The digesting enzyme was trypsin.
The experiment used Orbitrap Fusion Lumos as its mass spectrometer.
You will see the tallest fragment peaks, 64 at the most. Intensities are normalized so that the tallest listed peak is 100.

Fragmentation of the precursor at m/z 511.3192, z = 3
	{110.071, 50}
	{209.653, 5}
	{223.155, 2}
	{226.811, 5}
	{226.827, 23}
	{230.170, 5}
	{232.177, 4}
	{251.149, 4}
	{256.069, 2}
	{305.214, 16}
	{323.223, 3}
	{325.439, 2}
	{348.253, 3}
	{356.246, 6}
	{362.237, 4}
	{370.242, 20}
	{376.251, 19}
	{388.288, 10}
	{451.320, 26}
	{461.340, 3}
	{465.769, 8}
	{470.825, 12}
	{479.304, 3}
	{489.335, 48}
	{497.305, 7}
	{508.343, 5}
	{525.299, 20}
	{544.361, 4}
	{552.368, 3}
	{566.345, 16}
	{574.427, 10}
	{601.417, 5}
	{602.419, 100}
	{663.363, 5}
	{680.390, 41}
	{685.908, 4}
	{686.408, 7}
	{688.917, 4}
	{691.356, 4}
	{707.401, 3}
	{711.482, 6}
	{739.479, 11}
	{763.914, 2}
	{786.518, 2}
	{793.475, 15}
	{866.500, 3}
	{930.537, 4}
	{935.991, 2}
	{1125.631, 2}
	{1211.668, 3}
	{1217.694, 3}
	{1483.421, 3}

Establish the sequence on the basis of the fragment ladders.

The precursor at m/z 511.3192 with charge 3+ has a neutral mass of 1530.936 Da.

With water plus a proton (19.018) as the starting point, the y ladder from the C-terminus reads:
y1 451.320: +432.302 = K(+304.21)
y2 566.345: +115.025 = D
y3 680.390: +114.045 = N
y4 793.475: +113.085 = L/I
y5 930.537: +137.062 = H
The last y ion falls 601.41 short of MH+, which corresponds to a gap of unknown composition

b series, read from the N-terminus, beginning at a proton (1.007):
b1 376.251: +375.244 = A with the terminal +304.21
b2 489.335: +113.084 = L/I
b3 602.419: +113.084 = L/I
b4 739.479: +137.060 = H

This spectrum was matched to (+304.21)-ALLHINDK(+304.21), which has a computed mass of 1530.938 Da. The steps do not tell L from I, so the letters chosen there are not shown by the ladders.

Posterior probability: 0.99
Matched peaks: 451.32 y(1); 566.35 y(2); 680.39 y(3); 793.48 y(4); 930.54 y(5); 465.77 y(5)^2+; 376.25 b(1); 489.34 b(2); 602.42 b(3); 739.48 b(4); 370.24 b(4)^2+; 663.36 y(3)-NH3; 348.25 a(1); 461.34 a(2); 574.43 a(3); 711.48 a(4); 223.16 internal LH-CO; 251.15 internal LH; 110.07 imm. H; 305.21 intact tag